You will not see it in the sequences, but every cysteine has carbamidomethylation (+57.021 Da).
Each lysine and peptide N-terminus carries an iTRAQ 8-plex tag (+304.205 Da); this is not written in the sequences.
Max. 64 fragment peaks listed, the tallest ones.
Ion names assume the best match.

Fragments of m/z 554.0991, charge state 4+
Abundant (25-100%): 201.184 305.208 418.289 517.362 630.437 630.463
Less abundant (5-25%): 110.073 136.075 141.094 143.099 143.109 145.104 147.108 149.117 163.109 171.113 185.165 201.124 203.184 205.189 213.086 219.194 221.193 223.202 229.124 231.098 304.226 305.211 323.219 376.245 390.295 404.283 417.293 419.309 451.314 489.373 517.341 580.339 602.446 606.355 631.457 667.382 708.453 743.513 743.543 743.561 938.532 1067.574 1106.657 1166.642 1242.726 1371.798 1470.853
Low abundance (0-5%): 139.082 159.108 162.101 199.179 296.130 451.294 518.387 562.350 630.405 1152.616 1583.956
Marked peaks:
y1+ +K	451.314
y5+	1242.726
y6+ +E	1371.798
y7+ +V	1470.853
y8+ +L	1583.956
b1+ +L	418.289
b2+ +V	517.362
b3+ +I	630.437
b4+ +L	743.543
y2-H2O+	562.350
a1+	390.295
a2+	489.373
a3+	602.446
tag ion	305.211
Rank 1: LVILVETEKEK [firm]
Share of listed intensity explained: 41%; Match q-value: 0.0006; From protein: phosphatidylinositol-3,4,5-trisphosphate 5-phosphatase (INPP5D, A0ABI8A194); Position in protein: 356-366; Species: Felis catus; Order taken from the database: T7-E10

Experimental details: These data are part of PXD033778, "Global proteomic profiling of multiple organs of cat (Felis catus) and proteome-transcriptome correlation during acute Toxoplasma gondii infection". Sampled organism(s): Felis catus. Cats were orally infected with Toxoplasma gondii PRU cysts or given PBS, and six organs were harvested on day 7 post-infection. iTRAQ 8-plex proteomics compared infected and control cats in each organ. Sample details: time: 7 days post-infection. The proteins were cleaved with trypsin. Which instrument? TripleTOF 5600.